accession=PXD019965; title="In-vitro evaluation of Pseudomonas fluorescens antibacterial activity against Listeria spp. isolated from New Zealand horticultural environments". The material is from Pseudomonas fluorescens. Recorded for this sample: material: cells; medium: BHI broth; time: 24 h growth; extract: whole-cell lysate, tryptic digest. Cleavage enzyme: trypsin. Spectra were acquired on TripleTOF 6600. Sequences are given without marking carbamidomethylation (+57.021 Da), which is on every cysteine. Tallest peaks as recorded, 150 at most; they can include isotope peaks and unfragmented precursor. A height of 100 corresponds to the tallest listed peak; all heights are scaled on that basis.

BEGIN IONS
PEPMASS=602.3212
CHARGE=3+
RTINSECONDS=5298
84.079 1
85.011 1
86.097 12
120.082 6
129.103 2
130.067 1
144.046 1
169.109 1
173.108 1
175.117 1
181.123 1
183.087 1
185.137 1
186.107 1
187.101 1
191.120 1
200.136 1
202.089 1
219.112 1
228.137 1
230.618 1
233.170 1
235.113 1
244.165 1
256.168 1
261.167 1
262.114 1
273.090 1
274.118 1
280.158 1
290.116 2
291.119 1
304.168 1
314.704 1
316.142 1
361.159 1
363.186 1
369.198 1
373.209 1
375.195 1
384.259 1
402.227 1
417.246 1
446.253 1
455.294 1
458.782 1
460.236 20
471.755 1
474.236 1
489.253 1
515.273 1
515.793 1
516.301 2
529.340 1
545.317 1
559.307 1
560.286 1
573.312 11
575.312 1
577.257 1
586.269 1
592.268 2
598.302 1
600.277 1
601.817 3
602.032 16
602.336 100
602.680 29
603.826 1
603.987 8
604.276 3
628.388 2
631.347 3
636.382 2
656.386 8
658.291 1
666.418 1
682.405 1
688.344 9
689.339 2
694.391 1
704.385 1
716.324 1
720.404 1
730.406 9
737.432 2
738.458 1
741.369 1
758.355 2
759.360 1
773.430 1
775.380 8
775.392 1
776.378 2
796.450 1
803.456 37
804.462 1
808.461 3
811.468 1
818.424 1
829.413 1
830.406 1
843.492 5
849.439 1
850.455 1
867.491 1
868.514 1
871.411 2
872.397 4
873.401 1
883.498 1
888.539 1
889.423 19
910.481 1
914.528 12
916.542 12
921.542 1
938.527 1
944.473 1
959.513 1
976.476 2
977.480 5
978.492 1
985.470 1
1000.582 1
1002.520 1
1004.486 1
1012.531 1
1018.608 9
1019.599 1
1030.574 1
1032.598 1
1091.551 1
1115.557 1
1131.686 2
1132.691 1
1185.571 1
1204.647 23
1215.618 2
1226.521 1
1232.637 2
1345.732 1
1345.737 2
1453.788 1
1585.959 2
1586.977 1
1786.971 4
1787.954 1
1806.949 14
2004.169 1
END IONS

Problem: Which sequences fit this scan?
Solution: VRFGPVFLNSDLPMGR (99%)

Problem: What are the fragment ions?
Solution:
* 803.456 = b7
* 1204.647 = a11
* 460.236 = y4
* 889.423 = y8
* 916.542 = b8
* 86.097 = imm(L/I)
* 573.312 = y5
* 688.344 = y6
* 775.380 = y7
* 656.386 = b6
* 120.082 = imm(F)
* 872.397 = y8-NH3
* 871.411 = y8-H2O
* 1232.637 = b11
* 776.378 = y7 isotope
* 628.388 = a6
* 758.355 = y7-NH3
* 1215.618 = b11-NH3
* 1002.520 = y9
* 175.117 = y1
* 559.307 = b10 2+
* 1345.732 = b12
* 985.470 = y9-NH3
* 1030.574 = b9
* 888.539 = a8
* 458.782 = b8 2+
* 515.793 = b9 2+
* 402.227 = b7 2+
* 804.462 = b7 isotope
* 759.360 = y7-NH3 isotope
* 363.186 = y3
* 873.401 = y8-NH3 isotope
* 775.392 = y14 2+
* 230.618 = y4 2+

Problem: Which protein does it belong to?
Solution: Pseudouridine synthase (PS943_00489, A0A0F4TMG6), residues 226 to 241; it is shared, with other genes numbering 56.

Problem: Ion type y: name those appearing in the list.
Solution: y1, y3, y4, y5, y6, y7, y8, y9 and y14.